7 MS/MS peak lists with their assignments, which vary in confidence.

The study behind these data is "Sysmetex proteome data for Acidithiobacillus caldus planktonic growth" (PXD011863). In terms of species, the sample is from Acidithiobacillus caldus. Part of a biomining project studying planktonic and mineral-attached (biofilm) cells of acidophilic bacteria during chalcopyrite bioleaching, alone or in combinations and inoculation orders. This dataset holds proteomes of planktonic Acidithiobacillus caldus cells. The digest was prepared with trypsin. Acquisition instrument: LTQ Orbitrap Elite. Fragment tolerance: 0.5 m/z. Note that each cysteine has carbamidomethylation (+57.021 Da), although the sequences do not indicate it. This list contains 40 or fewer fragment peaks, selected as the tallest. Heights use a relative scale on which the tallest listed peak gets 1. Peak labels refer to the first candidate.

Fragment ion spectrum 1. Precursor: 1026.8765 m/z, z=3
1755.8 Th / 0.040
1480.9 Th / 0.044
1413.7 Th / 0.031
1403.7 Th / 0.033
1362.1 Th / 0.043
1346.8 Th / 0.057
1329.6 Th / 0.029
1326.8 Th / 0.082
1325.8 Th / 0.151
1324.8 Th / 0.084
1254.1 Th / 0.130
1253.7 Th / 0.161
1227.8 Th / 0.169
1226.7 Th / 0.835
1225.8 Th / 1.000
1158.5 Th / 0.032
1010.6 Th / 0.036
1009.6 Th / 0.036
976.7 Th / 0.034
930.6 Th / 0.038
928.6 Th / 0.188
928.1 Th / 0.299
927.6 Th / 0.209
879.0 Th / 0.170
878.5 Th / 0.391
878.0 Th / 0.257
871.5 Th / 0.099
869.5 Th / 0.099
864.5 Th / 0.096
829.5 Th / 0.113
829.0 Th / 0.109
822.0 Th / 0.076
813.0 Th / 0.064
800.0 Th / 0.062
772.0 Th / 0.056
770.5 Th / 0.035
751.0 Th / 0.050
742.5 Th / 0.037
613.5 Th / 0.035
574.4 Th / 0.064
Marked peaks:
- y4, 574.4
- y7 +NLE, 930.6
- y10 +PVV, 1225.8
- y10^2, 613.5
- y11 +V, 1324.8
- y13 +GV, 1480.9
- y18^2, 1010.6
- b10, 1158.5
- b14^2, 800.0
- b16^2 +GV, 878.0
- b17^2 +V, 927.6
- y10+i, 1226.7
Ranking:
#1 TEEHDVANYVDLLVGVVPVVNLEWIQK [90%]
PTMs: none
Molecular formula: C141H220N34O43
Theoretical neutral mass: 3077.6074 Da
Mass error: +0.1 ppm
Backbone bonds with an ion: 7 of 26
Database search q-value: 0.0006
Organism: Acidithiobacillus caldus

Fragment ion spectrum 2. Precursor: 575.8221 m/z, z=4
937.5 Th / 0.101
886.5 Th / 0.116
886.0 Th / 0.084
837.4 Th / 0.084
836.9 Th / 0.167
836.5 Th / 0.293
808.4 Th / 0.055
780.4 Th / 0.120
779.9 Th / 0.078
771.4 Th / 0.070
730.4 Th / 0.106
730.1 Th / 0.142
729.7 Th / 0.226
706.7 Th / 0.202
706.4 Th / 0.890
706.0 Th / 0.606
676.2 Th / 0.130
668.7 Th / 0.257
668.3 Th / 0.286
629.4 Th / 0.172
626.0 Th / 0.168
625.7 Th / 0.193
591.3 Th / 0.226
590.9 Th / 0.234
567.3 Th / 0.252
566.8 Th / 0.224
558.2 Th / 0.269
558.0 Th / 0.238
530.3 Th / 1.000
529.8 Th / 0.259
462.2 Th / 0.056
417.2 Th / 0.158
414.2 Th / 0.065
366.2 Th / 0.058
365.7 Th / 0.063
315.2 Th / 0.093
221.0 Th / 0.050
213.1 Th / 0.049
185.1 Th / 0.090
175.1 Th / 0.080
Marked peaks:
- y1 +R, 175.1
- y3 +QN, 417.2
- y4 +I, 530.3
- y5 +V, 629.4
- y5^2, 315.2
- y16^3, 626.0
- y17^3 +Q, 668.7
- y18^3 +L, 706.4
- y19^3 +A, 730.1
- b2 +LA, 185.1
- b14^2, 779.9
- b15^2 +I, 836.5
- b15^3, 558.2
- b16^2 +V, 886.5
- b16^3, 591.3
Ranking:
#1 LALQAVDHSHKFPNIVIQNR [90%]
PTMs: none
Molecular formula: C103H166N32O28
Theoretical neutral mass: 2299.2549 Da
Mass error: +1.9 ppm
Backbone bonds with an ion: 9 of 19
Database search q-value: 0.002

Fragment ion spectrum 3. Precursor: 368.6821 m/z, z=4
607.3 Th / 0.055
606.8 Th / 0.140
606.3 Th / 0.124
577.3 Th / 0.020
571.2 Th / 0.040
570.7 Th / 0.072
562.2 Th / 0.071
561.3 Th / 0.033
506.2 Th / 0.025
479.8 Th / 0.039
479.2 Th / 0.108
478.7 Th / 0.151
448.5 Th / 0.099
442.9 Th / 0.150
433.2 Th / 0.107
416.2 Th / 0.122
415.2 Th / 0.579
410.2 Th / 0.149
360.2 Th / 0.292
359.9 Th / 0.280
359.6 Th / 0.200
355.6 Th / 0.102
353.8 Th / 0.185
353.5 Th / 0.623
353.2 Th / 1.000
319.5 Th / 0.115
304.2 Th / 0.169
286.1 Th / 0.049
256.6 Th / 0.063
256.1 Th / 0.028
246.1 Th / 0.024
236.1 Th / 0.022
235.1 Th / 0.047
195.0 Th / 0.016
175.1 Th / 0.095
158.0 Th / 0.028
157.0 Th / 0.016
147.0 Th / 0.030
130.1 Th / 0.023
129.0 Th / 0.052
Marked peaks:
- y1 +K, 147.0
- y7^2, 410.2
- y8^2 +H, 478.7
- y9^3 +T, 353.2
- b2 +RE, 286.1
- b3 +E, 415.2
- b8^2, 506.2
- b9^2 +E, 570.7
- b10^2 +A, 606.8
- b11^3 +N, 442.9
- b3+i, 416.2
Ranking:
#1 REETHRMAEANK [99%]
PTMs: none
Molecular formula: C58H98N22O21S
Theoretical neutral mass: 1470.6998 Da
Mass error: -0.3 ppm
Backbone bonds with an ion: 8 of 11
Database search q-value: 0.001
Organism: Acidithiobacillus caldus

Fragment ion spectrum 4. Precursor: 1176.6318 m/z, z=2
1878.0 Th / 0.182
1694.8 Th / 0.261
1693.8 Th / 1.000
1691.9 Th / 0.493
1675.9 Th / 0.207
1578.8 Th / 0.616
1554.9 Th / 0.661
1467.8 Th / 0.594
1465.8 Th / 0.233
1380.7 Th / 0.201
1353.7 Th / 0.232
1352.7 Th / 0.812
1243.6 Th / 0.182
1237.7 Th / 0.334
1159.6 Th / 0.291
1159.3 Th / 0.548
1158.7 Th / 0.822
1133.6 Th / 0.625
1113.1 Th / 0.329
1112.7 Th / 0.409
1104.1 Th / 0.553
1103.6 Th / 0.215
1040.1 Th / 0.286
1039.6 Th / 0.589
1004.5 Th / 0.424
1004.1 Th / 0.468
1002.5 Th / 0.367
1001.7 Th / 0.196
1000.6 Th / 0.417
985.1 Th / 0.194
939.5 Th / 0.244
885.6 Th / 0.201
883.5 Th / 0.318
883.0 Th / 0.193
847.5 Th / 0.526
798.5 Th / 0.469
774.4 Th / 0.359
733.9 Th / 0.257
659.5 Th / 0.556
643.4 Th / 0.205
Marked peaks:
- y6, 659.5
- y7 +D, 774.4
- y9 +LL, 1000.6
- y11 +QD, 1243.6
- y12 +H, 1380.7
- y13 +S, 1467.8
- y14 +S, 1554.9
- y15 +H, 1691.9
- b7, 798.5
- b8 +S, 885.6
- b11 +SHQ, 1237.7
- b12 +D, 1352.7
- b13 +L, 1465.8
- b14 +L, 1578.8
- b15 +D, 1693.8
- b15^2, 847.5
- b16^2 +A, 883.0
- b17 +L, 1878.0
- b17^2, 939.5
- b18^2 +E, 1004.1
- b19^2 +A, 1039.6
- b20^2 +K, 1103.6
- b6-18, 643.4
- b15-18, 1675.9
- y9+i, 1001.7
- b12+i, 1353.7
- b15+i, 1694.8
Ranking:
#1 ALLSYLHSSHQDLLDALEAKK [99%]
PTMs: none
Molecular formula: C105H170N28O33
Theoretical neutral mass: 2351.2485 Da
Mass error: +0.2 ppm
Backbone bonds with an ion: 15 of 20
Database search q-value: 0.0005
Organism: Acidithiobacillus caldus

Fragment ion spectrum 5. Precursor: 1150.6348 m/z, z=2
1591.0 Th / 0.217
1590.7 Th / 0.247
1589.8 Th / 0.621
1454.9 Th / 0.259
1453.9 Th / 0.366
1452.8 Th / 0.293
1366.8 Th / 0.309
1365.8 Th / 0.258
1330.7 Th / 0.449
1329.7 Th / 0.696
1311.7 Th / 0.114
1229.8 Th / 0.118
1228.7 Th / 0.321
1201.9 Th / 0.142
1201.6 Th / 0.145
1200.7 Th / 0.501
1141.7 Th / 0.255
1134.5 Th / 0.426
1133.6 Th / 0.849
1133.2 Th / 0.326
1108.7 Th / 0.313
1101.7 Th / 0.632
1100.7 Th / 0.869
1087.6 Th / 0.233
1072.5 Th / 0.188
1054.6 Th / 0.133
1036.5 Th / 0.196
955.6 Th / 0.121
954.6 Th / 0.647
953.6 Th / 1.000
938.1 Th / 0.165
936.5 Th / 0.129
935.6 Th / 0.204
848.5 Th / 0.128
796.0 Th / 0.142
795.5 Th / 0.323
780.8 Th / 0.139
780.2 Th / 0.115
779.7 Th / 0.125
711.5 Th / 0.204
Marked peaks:
- y8, 953.6
- y9 +F, 1100.7
- y10 +K, 1228.7
- y11 +H, 1365.8
- y12 +S, 1452.8
- y13 +H, 1589.8
- y13^2, 795.5
- y16^2 +AVD, 938.1
- b7, 711.5
- b8 +H, 848.5
- b9 +S, 935.6
- b10 +H, 1072.5
- b11 +K, 1200.7
- b14^2 +FPN, 780.2
- b12-18, 1329.7
- b10-18 or b19-18^2, 1054.6
- precursor-18^2, 1141.7
- b9+i, 936.5
- y8+i, 954.6
- y9+i, 1101.7
- b11+i, 1201.6
- y10+i, 1229.8
- b12-18+i, 1330.7
- y13+i, 1590.7
Ranking:
#1 LALQAVDHSHKFPNIVIQNR [90%]
PTMs: none
Molecular formula: C103H166N32O28
Theoretical neutral mass: 2299.2549 Da
Mass error: +0.0 ppm
Backbone bonds with an ion: 8 of 19
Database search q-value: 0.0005

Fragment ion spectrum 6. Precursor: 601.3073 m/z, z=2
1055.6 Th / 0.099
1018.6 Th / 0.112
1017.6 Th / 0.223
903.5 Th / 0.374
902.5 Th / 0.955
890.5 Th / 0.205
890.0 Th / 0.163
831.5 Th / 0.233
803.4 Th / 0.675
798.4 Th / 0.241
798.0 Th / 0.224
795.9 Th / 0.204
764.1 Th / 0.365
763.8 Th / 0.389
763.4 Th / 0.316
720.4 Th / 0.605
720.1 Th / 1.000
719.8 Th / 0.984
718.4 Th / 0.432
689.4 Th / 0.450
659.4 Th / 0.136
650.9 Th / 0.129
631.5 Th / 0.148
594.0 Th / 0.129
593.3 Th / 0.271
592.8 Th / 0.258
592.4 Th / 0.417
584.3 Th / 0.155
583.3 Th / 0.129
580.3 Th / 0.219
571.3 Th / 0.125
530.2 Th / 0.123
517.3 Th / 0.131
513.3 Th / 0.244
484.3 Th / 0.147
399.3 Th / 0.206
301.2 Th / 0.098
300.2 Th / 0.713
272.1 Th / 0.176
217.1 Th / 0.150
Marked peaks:
- y6, 689.4
- y7 +N, 803.4
- y8 +V, 902.5
- b2 +LW, 300.2
- b3 +V, 399.3
- b4 +N, 513.3
- b9, 1055.6
- a2, 272.1
- y8+i, 903.5
Ranking:
#1 LWVNPDCGLK [80%]
#2 something else [20%]

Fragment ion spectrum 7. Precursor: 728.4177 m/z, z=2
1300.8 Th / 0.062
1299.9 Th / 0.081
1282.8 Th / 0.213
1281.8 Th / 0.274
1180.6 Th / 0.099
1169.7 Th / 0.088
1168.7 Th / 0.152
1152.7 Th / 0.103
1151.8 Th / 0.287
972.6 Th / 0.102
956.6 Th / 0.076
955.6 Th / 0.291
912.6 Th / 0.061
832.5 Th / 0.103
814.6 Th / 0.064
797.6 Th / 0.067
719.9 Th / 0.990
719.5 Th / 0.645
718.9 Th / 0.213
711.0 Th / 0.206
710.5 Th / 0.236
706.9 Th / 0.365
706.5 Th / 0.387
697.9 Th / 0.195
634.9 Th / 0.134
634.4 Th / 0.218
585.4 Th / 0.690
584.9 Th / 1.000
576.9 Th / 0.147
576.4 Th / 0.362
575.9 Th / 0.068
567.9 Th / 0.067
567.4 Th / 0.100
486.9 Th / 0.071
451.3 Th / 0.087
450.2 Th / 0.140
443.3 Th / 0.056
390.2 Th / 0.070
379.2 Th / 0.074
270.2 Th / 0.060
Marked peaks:
- y7, 814.6
- y9 +GT, 972.6
- y9^2, 486.9
- y11 +PV, 1168.7
- y11^2, 584.9
- y12^2 +V, 634.4
- b12^2, 576.9
- b13 +E, 1281.8
- y3-17, 443.3
- y7-17, 797.6
- y9-17, 955.6
- y11-17, 1151.8
- y11-18^2, 575.9
- b3-18, 270.2
- precursor-18^2, 719.5
- y9-17+i, 956.6
- y11+i, 1169.7
- b13+i, 1282.8
Ranking:
#1 STVPVGTAALVRER [90%]
PTMs: none
Molecular formula: C62H110N20O20
Theoretical neutral mass: 1454.8205 Da
Mass error: +0.2 ppm
Backbone bonds with an ion: 6 of 13
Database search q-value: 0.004